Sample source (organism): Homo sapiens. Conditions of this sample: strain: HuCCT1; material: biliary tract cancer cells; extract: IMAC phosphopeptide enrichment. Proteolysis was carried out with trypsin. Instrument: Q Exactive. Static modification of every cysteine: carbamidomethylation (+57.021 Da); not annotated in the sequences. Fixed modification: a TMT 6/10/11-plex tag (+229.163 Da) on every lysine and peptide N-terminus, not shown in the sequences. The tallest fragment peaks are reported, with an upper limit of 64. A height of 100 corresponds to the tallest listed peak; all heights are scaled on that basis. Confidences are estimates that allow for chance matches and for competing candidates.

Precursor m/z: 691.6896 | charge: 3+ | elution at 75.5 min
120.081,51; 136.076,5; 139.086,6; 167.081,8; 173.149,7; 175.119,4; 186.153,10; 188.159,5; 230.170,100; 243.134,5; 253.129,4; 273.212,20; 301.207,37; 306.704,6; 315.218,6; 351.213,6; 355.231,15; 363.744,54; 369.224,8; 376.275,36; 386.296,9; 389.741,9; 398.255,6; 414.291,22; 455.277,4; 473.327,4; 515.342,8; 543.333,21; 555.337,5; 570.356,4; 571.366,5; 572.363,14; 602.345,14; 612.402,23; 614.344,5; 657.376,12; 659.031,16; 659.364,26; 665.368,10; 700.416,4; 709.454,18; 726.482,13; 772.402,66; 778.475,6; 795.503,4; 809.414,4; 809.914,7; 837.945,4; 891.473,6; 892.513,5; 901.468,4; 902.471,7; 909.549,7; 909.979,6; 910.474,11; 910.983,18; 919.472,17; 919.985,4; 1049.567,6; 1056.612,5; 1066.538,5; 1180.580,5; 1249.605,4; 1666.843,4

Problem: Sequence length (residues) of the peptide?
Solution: Residue count: 13.

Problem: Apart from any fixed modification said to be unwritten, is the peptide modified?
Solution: Yes. Modification list: phosphorylation on S9.

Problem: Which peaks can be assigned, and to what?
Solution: 376.28 y1; 315.22 y3²⁺; 726.48 y4; 363.74 y4²⁺; 301.21 b1; 414.29 b2; 543.33 b3; 657.38 b4; 772.40 b5; 919.47 b6; 1066.54 b7; 1180.58 b8; 612.40 y3-NH3; 306.70 y3-NH3²⁺; 709.45 y4-NH3; 355.23 y4-NH3²⁺; 795.50 y5-H3PO4; 398.26 y5-H3PO4²⁺; 909.55 y6-H3PO4; 455.28 y6-H3PO4²⁺; 1056.61 y7-H3PO4; 602.35 y8-H3PO4²⁺; 837.95 y12-H3PO4²⁺; 901.47 b6-H2O; 1249.61 b9-H3PO4; 273.21 a1; 386.30 a2; 515.34 a3; 891.47 a6; 659.03 precursor-H3PO4³⁺; 243.13 int(LE); 351.21 int(PPR); 120.08 immonium F; 230.17 intact tag; 659.36 precursor-H3PO4³⁺+i

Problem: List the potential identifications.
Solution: ALENDFFNS(+79.97)PPRK
Reliability: very strong
Other possibilities: -

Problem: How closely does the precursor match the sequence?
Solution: Theory gives m/z 691.6905; the error is then -1.4 ppm.

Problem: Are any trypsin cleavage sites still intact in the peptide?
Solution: 1 skipped, after R12.